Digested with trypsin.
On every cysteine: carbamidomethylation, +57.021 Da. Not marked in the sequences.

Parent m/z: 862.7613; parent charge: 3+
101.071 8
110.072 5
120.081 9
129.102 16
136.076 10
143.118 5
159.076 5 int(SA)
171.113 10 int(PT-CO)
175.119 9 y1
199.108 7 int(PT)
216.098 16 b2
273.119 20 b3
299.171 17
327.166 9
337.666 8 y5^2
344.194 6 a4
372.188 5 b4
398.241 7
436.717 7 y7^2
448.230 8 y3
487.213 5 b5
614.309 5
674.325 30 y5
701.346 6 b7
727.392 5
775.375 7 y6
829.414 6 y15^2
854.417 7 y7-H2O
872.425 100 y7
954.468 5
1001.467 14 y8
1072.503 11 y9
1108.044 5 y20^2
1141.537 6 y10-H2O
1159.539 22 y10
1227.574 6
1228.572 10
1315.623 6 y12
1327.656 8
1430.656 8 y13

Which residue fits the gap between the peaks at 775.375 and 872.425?
The residue mass of proline (P) is 97.053, which matches the gap of 97.050.

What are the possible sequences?
TNGVDTILDKVDGVSAEPTPESWR
Confidence: 99%